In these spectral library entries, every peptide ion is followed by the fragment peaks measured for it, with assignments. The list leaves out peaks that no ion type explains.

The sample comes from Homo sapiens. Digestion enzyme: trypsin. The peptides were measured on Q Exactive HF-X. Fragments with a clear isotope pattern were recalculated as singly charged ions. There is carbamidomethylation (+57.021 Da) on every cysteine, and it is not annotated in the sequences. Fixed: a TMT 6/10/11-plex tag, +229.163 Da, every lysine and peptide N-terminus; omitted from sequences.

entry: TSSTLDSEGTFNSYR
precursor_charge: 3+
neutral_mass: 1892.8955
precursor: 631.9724
x: [102.055,120.081,136.076,158.093,175.119,189.088,199.072,217.083,229.119,230.171,321.157,331.219,338.183,418.251,425.216,487.272,505.283,522.232,539.259,578.337,588.321,606.332,686.328,719.416,787.376,826.384,834.444,844.398,903.465,921.474,1060.472]
relInt: [265,399,167,168,750,118,119,126,114,908,110,178,107,161,180,164,397,145,307,270,536,999,319,210,145,162,461,598,123,105,109]
assignment: ["immonium E","immonium F","immonium Y","y1-NH3+","y1+","int. ST","int. SE-H2O","int. SE","int. LD","tag ion","y2-NH3+","b1+","y2+","b2+","y3+","b3-H2O+","b3+","y4-NH3+","y4+","a4+","b4-H2O+","b4+","y5+","b5+","y6+","y7-H2O+","b6+","y7+","b7-H2O+","b7+","y9+"]
P(correct): 99%

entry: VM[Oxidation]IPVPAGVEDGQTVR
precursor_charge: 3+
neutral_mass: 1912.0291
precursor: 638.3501
x: [101.071,102.055,112.087,141.103,157.098,158.093,169.098,175.119,201.124,226.119,230.171,274.188,301.244,325.188,329.239,358.210,375.236,412.277,476.275,525.361,560.317,561.365,589.360,622.413,675.344,686.412,721.484,757.486,785.481,804.387,903.454,960.477,1031.515,1128.567]
relInt: [36,42,36,295,50,61,237,351,46,317,479,41,108,64,234,48,49,196,748,256,580,491,999,37,196,87,132,157,360,282,48,344,279,388]
assignment: ["immonium Q","immonium E","immonium R-NH3","int. PA-CO","int. GV","y1-NH3+","int. PA","y1+","int. TV","int. PAG","tag ion","y2+","a1+","int. VPAG","b1+","y3-NH3+","y3+","b2-CH4SO+","b2+","b3-CH4SO+","y5+","a3+","b3+","b4-CH4SO+","y6+","b4+","b5-CH4SO+","a5+","b5+","y7+","y8+","y9+","y10+","y11+"]
P(correct): 99%

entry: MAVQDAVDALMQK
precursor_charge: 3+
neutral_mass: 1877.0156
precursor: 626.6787
x: [101.071,104.053,230.171,286.140,361.211,376.277,432.249,487.309,504.336,531.317,635.377,659.377,748.460,774.404,845.442,1059.537,1130.576]
relInt: [55,54,999,66,53,359,206,100,326,402,286,224,65,687,287,120,45]
assignment: ["immonium Q","immonium M","tag ion","int. DAV","b1+","y1+","b2+","y2-NH3+","y2+","b3+","y3+","b4+","y4+","b5+","b6+","b8+","b9+"]
P(correct): 99%

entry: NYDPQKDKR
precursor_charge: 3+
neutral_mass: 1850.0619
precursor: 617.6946
x: [112.087,175.119,230.171,316.219,344.214,479.283,507.278,515.351,532.378,605.278,606.386,622.305,698.405,1004.665,1212.750,1229.776,1319.703,1507.870,1851.073]
relInt: [11,54,190,19,79,31,49,44,358,14,16,633,128,12,162,999,126,11,546]
assignment: ["immonium R-NH3","y1+","tag ion","a1+","b1+","a2+","b2+","y2-NH3+","y2+","b3-NH3+","y6-H2O++","b3+","int. DPQK","y4+","y6-NH3+","y6+","b7+","y8+","p+"]
P(correct): 99%

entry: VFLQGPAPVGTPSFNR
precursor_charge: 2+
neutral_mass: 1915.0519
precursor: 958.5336
x: [101.071,112.087,120.081,158.093,169.134,175.119,185.093,197.129,226.119,230.171,254.150,272.136,289.163,301.245,329.240,355.198,446.204,448.314,476.308,561.398,589.393,603.290,620.317,689.457,717.452,774.474,778.387,914.569,942.564,974.509,1138.688,1142.599,1182.596,1199.621,1310.653,1327.679,1440.762,1587.832,1916.066]
relInt: [40,35,100,36,71,207,45,43,32,999,41,58,32,441,729,46,42,114,613,102,354,121,168,83,287,192,92,68,160,179,38,187,34,365,93,154,139,220,407]
assignment: ["immonium Q","immonium R-NH3","immonium F","y1-NH3+","int. PV-CO","y1+","int. PS","int. PV","int. GPA","tag ion","int. PVG","y2-NH3+","y2+","a1+","b1+","int. PVGT","int. PSFN","a2+","b2+","a3+","b3+","y5-NH3+","y5+","a4+","b4+","b5+","y7+","a7+","b7+","y9+","b9+","y11+","y12-NH3+","y12+","y13-NH3+","y13+","y14+","y15+","p+"]
P(correct): 99%

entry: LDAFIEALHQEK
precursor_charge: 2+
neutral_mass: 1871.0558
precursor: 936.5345
x: [101.071,102.055,110.072,120.081,230.171,266.126,315.260,343.255,376.277,458.283,487.309,501.325,505.320,529.320,616.353,633.379,648.394,676.389,761.479,770.439,789.474,883.524,918.517,954.560,989.554,1083.604,1102.640,1196.691,1239.698,1414.793,1496.802]
relInt: [29,24,219,125,999,45,120,131,299,439,24,41,183,227,42,207,99,254,30,264,128,78,101,92,103,78,153,47,34,50,28]
assignment: ["immonium Q","immonium E","immonium H","immonium F","tag ion","int. HQ","a1+","b1+","y1+","b2+","y2-H2O+","a3+","y2+","b3+","y3-NH3+","y3+","a4+","b4+","a5+","y4+","b5+","y5+","b6+","y6+","b7+","y7+","b8+","y8+","b9+","y10+","b11+"]
P(correct): 99%